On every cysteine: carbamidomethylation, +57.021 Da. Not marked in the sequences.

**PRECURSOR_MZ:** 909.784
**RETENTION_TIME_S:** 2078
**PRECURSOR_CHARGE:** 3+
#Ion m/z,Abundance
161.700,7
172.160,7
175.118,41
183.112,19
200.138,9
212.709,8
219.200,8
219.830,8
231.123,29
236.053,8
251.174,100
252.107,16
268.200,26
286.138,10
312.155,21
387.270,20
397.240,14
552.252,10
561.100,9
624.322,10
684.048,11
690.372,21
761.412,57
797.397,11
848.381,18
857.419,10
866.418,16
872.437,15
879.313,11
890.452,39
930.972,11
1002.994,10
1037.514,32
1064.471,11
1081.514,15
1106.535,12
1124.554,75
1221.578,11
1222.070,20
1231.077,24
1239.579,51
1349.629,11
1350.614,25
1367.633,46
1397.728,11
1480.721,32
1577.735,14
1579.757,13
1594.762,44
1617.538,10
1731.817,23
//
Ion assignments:
175.118	y1
200.138	int. AK
251.174	b2-NH3
252.107	int. HN
268.200	b2
286.138	int. GID
387.270	y3
397.240	b3
624.322	b11(2+)
690.372	y6
761.412	y7
797.397	b7
866.418	y15(2+)
872.437	y8-H2O
890.452	y8
1037.514	y9
1106.535	b20(2+)
1124.554	y10
1221.578	y11-H2O
1222.070	y22-NH3(2+)
1239.579	y11
1349.629	y12-H2O
1350.614	y12-NH3
1367.633	y12
1480.721	y13
1577.735	y14-NH3
1594.762	y14
1731.817	y15
Proposed sequence: (+26.02)-IKEGIDDAKHNLQDSFEASSEVLR
Match probability: 85%
Mods: an acetaldehyde adduct on the N-terminus
Explained intensity: 73%
Protein: Gas vesicle protein (Fjoh_1010, A5FL77)
Taxon: Flavobacterium johnsoniae

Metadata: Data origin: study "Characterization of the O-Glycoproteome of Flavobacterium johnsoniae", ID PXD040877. Sample from Flavobacterium johnsoniae UW101. Sample details: strain: UW101; material: soluble fraction; extract: SDS-PAGE gel bands, trypsin digest. The protease here was trypsin. Instrument: Orbitrap Fusion Lumos.